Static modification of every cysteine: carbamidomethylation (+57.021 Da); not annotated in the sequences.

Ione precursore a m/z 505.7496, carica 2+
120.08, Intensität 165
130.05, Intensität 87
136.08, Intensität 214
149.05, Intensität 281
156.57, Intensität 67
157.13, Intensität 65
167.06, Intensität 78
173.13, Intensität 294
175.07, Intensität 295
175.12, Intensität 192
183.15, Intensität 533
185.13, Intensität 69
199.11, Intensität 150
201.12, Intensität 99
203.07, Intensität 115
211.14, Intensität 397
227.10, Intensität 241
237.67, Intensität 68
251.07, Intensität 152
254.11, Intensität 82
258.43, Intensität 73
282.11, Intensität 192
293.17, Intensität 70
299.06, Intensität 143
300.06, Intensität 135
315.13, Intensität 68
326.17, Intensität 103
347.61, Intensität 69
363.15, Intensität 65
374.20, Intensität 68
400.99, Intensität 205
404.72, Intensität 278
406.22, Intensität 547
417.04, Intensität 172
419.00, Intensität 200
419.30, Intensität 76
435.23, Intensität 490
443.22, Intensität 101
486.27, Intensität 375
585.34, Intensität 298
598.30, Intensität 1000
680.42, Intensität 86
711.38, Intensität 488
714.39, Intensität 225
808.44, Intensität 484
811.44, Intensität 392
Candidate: DSPLYPYR
Confidence: 99%
Mods: none | Molecular formula: C47H67N11O14 | Error: -2.2 ppm | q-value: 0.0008 | Protein: Beta-hexosaminidase (AO090005000639, Q2URY6) | Position in protein: 178-185 | Species: Aspergillus oryzae | Observed mass: 1009.485 Da
Peak labels: 136.08 (immonium Y); 175.07 (a2); 175.12 (y1); 203.07 (b2); 282.11 (b3-H2O); 404.72 (y6^2); 435.23 (y3); 598.30 (y4); 711.38 (y5); 808.44 (y6)

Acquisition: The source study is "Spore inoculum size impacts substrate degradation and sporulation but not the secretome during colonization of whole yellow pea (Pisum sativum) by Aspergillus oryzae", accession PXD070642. Species in the dataset: Lathyrus oleraceus and Aspergillus oryzae RIB40. The sample: material: aqueous extract of colonized pea; time: 7 days; medium: whole yellow pea (solid-state fermentation). Protease used: trypsin. Which instrument? Orbitrap Exploris 480.